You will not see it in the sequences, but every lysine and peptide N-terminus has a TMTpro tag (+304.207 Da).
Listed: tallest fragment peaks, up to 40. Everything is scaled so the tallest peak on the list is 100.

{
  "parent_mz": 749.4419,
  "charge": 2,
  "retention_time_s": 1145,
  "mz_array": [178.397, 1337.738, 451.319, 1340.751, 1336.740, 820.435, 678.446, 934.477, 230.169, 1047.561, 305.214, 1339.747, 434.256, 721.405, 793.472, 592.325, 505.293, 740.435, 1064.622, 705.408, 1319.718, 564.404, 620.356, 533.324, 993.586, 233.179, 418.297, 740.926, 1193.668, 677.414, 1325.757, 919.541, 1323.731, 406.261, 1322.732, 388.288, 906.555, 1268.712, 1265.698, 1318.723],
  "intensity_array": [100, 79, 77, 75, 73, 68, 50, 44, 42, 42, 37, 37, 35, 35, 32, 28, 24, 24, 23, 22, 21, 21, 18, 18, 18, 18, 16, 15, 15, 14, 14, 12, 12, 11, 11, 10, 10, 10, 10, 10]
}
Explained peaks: 451.319 (y(1)+); 564.404 (y(2)+); 678.446 (y(3)+); 793.472 (y(4)+); 906.555 (y(5)+); 993.586 (y(6)+); 1064.622 (y(7)+); 434.256 (b(1)+); 505.293 (b(2)+); 592.325 (b(3)+); 705.408 (b(4)+); 820.435 (b(5)+); 934.477 (b(6)+); 1047.561 (b(7)+); 406.261 (a(1)+); 677.414 (a(4)+); 740.435 (parent-H2O++); 740.926 (parent-NH3++); 305.214 (whole tag)
Peptide call: EASIDNLK
Est. probability: 0.99
Competing matches: none found
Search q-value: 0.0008
From protein: Protein ZEO1 (ZEO1, Q08245)
Position in protein: 38-45
Taxon: Saccharomyces cerevisiae
Peptide ends: one end was not made by the enzyme

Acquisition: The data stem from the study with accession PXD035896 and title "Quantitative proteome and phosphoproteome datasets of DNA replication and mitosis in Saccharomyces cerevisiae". The sample was prepared from Saccharomyces cerevisiae. Sample details: strain: W303; material: cells; genotype: wild type; medium: YEPD (yeast extract, peptone, glucose); method: TMT isobaric labelling. The protease used was trypsin. The method of fragmentation was HCD.